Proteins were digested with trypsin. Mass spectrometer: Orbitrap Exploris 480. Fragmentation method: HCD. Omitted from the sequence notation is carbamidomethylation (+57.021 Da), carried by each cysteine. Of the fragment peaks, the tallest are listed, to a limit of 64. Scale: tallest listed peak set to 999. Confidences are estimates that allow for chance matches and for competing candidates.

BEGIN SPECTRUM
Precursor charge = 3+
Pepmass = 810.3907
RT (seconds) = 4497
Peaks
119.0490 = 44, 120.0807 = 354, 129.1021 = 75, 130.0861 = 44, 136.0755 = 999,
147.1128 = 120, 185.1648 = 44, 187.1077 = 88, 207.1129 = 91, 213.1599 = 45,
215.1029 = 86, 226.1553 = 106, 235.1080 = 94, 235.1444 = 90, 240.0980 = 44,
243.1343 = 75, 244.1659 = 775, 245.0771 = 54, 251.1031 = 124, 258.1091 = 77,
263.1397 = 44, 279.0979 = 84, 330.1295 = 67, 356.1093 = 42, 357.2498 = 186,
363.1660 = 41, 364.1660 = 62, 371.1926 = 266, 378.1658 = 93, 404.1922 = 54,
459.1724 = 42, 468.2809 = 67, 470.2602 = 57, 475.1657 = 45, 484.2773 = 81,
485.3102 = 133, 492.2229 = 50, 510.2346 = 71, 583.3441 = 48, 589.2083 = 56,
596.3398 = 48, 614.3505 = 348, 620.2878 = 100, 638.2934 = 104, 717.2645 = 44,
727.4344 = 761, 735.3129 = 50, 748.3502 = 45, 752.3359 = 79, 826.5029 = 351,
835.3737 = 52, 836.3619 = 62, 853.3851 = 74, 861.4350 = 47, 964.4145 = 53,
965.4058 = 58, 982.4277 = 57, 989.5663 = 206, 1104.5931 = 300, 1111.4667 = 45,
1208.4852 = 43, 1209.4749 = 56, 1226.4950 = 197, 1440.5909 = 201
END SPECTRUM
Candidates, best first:
1) FSFGAQNTEEDVDYVLEQLPK (prob. 99%)
Molecular formula: C109H161N25O38
Mass error: +2.8 ppm
Intensity explained: 96%
Cleavages seen: 17 of 20
Neutral mass: 2428.150 Da
Peak labels: 136.0755 imm. Y, 244.1659 y2, 727.4344 y6, 120.0807 imm. F, 826.5029 y7, 614.3505 y5, 1104.5931 y9, 371.1926 int(LEQ), 989.5663 y8, 1440.5909 b13, 1226.4950 b11, 357.2498 y3, 485.3102 y4, 251.1031 int(DY-CO), 147.1128 y1, 226.1553 y2-H2O, 638.2934 b6, 620.2878 b6-H2O, 235.1080 b2, 378.1658 int(VDY), 207.1129 a2, 235.1444 int(YV-CO), 187.1077 int(DV-CO), 215.1029 int(DV), 279.0979 int(DY), 484.2773 int(LEQL), 752.3359 b7, 258.1091 int(EQ), 243.1343 int(LE), 129.1021 y1-H2O, 853.3851 b8, 510.2346 b5, 468.2809 y4-NH3, 330.1295 int(DVD), 836.3619 b8-NH3, 364.1660 b3-H2O, 965.4058 b9-NH3, 982.4277 b9, 470.2602 int(VLEQ), 1209.4749 b11-NH3, 404.1922 int(FGAQ), 245.0771 int(ED), 964.4145 b9-H2O, 835.3737 b8-H2O, 492.2229 b5-H2O, 735.3129 b7-NH3, 596.3398 y5-H2O, 213.1599 int(VL), 1111.4667 b10, 475.1657 int(TEED), 130.0861 y1-NH3, 240.0980 int(EQ-H2O), 185.1648 int(VL-CO), 263.1397 int(YV), 1208.4852 b11-H2O, 459.1724 int(EDVD), 363.1660 int(SFGA)